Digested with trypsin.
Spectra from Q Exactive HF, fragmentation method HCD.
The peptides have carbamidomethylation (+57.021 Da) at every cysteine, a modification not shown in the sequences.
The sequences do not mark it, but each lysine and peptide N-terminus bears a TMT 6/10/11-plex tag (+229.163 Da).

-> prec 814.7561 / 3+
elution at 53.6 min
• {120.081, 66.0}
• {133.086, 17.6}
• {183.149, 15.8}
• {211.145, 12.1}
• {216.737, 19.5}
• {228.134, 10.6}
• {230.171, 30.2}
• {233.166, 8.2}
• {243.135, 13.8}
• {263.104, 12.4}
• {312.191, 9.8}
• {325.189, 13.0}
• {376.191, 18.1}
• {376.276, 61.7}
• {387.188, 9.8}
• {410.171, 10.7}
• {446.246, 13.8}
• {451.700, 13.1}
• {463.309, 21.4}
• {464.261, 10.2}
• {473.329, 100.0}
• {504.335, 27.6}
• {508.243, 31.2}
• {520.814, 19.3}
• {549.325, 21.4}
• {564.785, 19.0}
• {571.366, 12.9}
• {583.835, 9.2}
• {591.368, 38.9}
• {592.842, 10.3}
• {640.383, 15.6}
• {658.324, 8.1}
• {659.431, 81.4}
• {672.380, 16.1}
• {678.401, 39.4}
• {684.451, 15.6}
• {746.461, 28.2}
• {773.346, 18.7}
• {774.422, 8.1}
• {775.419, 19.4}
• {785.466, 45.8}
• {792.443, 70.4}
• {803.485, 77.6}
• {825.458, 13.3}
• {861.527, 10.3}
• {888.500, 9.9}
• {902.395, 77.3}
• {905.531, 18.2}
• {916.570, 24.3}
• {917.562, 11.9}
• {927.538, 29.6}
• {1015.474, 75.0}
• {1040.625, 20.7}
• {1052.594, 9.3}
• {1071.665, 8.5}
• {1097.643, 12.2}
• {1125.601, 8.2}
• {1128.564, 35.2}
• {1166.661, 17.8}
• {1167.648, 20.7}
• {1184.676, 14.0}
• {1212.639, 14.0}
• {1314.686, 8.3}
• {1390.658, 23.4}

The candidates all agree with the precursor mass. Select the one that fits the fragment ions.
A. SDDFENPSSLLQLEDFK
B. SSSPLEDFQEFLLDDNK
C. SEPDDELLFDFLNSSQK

C; SEPDDELLFDFLNSSQK. Matching b and y ions: 1 for A, 1 for B and 15 for C.

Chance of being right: 99%
Assignments: 376.276 = y1, 504.335 = y2, 591.368 = y3, 678.401 = y4, 792.443 = y5, 905.531 = y6, 1052.594 = y7, 1314.686 = y9, 446.246 = b2, 658.324 = b4, 773.346 = b5, 902.395 = b6, 1015.474 = b7, 1128.564 = b8, 1390.658 = b10, 775.419 = y5-NH3, 888.500 = y6-NH3, 410.171 = internal FDF, 120.081 = imm F, 230.171 = tag ion
Looks chimeric with: EVLLENLGSLEVLGSPVSK (3+), giving 463.309 = y2, 571.366 = b3, 659.431 = y4, 684.451 = b4, 746.461 = y5, 803.485 = y6, 916.570 = y7, 927.538 = b6, 1040.625 = b7, 1097.643 = b8, 1184.676 = b9